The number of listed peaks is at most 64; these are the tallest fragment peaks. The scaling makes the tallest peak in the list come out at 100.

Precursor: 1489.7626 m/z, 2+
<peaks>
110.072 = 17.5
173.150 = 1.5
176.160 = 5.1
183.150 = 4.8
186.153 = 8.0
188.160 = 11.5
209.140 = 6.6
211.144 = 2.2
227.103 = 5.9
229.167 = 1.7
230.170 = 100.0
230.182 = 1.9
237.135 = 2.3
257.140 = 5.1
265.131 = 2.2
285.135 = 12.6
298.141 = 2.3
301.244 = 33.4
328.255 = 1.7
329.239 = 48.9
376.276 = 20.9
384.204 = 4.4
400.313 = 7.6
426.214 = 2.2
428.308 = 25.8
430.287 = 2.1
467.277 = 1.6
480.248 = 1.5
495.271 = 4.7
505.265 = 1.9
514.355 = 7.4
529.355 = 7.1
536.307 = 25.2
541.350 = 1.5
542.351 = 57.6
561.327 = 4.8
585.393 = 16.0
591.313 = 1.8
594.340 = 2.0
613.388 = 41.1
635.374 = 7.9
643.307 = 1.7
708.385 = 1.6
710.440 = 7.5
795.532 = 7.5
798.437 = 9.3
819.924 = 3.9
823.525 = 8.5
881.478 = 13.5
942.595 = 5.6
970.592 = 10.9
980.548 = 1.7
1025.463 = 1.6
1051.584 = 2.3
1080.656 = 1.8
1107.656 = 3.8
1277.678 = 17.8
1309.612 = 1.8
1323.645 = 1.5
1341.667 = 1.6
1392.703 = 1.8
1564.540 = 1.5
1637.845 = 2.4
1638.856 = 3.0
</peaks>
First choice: (tmt)-VVNAPIFHVNSDDPEAVM(ox)YVC(cam)K(tmt) - confident, 99%
Explained intensity: 89% | Observed mass: 2977.511 Da | Order not shown by the fragments: V9-D13, P14-M18
Fragment annotation: 110.072: immonium H; 183.150: int(PI-CO); 209.140: int(HV-CO); 211.144: int(PI); 227.103: int(PE); 230.170: whole tag; 237.135: int(HV); 257.140: int(FH-CO); 285.135: int(FH); 298.141: int(PEA); 301.244: a(1); 329.239: b(1); 376.276: y(1); 384.204: int(FHV); 400.313: a(2); 428.308: b(2); 495.271: int(PIFH); 514.355: a(3); 536.307: y(2); 542.351: b(3); 585.393: a(4); 594.340: int(PIFHV); 613.388: b(4); 635.374: y(3); 708.385: int(PIFHVN); 710.440: b(5); 795.532: a(6); 798.437: y(4); 823.525: b(6); 881.478: y(5)-CH4SO; 942.595: a(7); 970.592: b(7); 980.548: y(6)-CH4SO; 1051.584: y(7)-CH4SO; 1107.656: b(8); 1277.678: y(9)-CH4SO; 1341.667: y(9); 1392.703: y(10)-CH4SO; 1637.845: b(13); 1638.856: b(13) 13C

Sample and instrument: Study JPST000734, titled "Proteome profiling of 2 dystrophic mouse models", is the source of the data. The sample was prepared from Mus musculus. The sample: strain: C57BL/6 background; material: tibialis anterior muscle; health: mixed: healthy and Duchenne muscular dystrophy models; time: 16 weeks of age; multiplexed genotypes: wild type, mdx, mdx52 (3 mice each); fraction: IEF fraction 56. Protein digestion was performed with trypsin. MS instrument: Q Exactive | fragmentation: HCD.